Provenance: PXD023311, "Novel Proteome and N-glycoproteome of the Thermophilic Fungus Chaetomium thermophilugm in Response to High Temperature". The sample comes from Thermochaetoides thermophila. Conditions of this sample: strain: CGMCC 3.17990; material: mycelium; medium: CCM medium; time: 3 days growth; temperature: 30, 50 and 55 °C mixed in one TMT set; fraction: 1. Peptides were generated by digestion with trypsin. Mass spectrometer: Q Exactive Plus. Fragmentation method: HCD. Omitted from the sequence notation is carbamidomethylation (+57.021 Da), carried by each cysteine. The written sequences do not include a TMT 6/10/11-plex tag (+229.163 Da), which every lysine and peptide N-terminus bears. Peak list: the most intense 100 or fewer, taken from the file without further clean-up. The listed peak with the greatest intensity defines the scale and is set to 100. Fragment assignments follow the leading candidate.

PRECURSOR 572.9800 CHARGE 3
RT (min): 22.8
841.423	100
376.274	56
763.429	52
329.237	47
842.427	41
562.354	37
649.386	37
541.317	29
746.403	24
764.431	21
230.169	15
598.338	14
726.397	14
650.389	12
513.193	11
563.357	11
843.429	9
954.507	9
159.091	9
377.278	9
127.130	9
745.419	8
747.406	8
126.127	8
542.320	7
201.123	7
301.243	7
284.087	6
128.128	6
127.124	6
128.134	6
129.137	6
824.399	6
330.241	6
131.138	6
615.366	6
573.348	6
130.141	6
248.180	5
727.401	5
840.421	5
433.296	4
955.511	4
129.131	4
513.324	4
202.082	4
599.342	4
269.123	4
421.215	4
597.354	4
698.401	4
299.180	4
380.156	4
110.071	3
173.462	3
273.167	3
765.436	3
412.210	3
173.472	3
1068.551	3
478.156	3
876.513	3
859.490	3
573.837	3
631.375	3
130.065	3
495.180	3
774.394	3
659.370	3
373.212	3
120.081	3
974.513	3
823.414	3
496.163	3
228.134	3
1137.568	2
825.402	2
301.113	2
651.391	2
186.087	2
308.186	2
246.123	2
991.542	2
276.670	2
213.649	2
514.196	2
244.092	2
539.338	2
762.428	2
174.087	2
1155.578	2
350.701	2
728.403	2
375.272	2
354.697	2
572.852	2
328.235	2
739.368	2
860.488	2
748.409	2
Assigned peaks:
b(6) 841.423
y(1) 376.274
y(4) 763.429
b(1) 329.237
b(6)+i 842.427
y(2) 562.354
y(3) 649.386
b(3) 541.317
y(4)-17 746.403
y(4)+i 764.431
cleaved tag 230.169
b(4) 598.338
b(5) 726.397
y(3)+i 650.389
int. PDGQD 513.193
y(2)+i 563.357
b(6)+2i 843.429
b(7) 954.507
Imm-W 159.091
y(1)+i 377.278
reporter ion 127.130
y(4)-18 745.419
y(4)-17+i 747.406
reporter ion 126.127
b(3)+i 542.320
a(1) 301.243
reporter ion 128.128
reporter ion 127.124
reporter ion 128.134
reporter ion 129.137
b(6)-17 824.399
b(1)+i 330.241
reporter ion 131.138
reporter ion 130.141
b(5)+i 727.401
b(7)+i 955.511
reporter ion 129.131
a(3) 513.324
int. NS 202.082
b(4)+i 599.342
a(5) 698.401
y(2)-17^2 273.167
y(4)+2i 765.436
b(8) 1068.551
y(5) 876.513
y(5)-17 859.490
y(3)-18 631.375
y(4)-18^2 373.212
y(6)-17 974.513
b(6)-18 823.414
int. IN 228.134
b(9)-18 1137.568
b(6)-17+i 825.402
int. DGQ 301.113
y(3)+2i 651.391
int. GQ 186.087
y(6) 991.542
int. PDGQD+i 514.196
int. QD 244.092
int. NS-28 174.087
b(9) 1155.578
b(5)+2i 728.403
y(5)-17+i 860.488
y(4)-17+2i 748.409
Putative peptide: VPDGQDINSWK (confidence 99%)
Formula: C71[13C]8H123N17[15N]2O23
Calculated mass: 1715.9248 Da
Error: -3.9 ppm
Intensity explained: 86%
Bonds covered: 9 of 10
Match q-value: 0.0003
From protein: lytic cellulose monooxygenase (C4-dehydrogenating) (CTHT_0007530, G0RYQ6)
Residues: 97-107
Order taken from the database: P2-D3